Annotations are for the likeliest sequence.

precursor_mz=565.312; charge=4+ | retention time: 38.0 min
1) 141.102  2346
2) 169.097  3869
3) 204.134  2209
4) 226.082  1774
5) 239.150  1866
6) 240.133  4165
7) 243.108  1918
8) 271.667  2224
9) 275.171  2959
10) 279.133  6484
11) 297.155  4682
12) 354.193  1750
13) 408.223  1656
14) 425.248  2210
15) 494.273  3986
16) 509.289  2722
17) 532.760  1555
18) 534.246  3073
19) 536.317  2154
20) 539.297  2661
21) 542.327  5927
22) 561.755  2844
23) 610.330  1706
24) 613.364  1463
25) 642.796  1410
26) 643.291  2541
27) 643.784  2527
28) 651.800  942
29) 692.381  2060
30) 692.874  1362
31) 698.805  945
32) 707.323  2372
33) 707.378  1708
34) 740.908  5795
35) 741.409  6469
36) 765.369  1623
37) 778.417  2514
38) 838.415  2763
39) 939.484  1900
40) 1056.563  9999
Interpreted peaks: 204.134 -> y2 +GK | 275.171 -> y3 +A | 542.327 -> y6 +PAV | 271.667 -> y6^2+ | 613.364 -> y7 +A | 1056.563 -> y12 | 692.381 -> y15^2+ +AQK | 740.908 -> y16^2+ +P | 494.273 -> y16^3+ | 243.108 -> b2 +NQ | 539.297 -> b5 +KPA | 707.378 -> b7 +PA | 354.193 -> b7^2+ | 778.417 -> b8 +A | 226.082 -> b2-NH3 | 141.102 -> internal PA-CO | 169.097 -> internal PA | 240.133 -> internal APA | 297.155 -> internal PAQ | 408.223 -> internal PAPAA | 425.248 -> internal QKPA | 741.409 -> y16^2+ isotope
Suggested sequence: NQKPAPAAPAQKPGTSTAPAVAGK
Conf.: probable
Mods: none | Formula: C98H164N30O31 | Calculated mass: 2257.2179 Da | Backbone bonds with an ion: 10 of 23 | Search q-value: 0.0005 | Protein: Kinesin-like protein KIFC1 (Kifc1, Q5XI63) | Residues: 126-149 | Protein's organism: Rattus norvegicus | Neutral mass: 2257.219 Da | Residues the ladder does not order: N1-Q2, K3-A5, P6-A7, A10-K12, P13-T17, P19-V21, G23-K24

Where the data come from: Source organism: Rattus norvegicus. The study asks how the activated GLP-1 receptor in pancreatic beta cells links to mitochondrial remodelling. Anti-FLAG co-immunoprecipitates from rat INS-1 832/3 cells stably expressing SNAP/FLAG-tagged human GLP-1R were analysed by label-free LC-MS/MS to define receptor interactors under vehicle versus brief agonist stimulation. The sample: material: beta cell line (insulinoma cells); extract: anti-FLAG co-immunoprecipitate, on-bead tryptic digest. Proteolysis: trypsin. The fragmentation method was HCD, and the measurements were made on Q Exactive.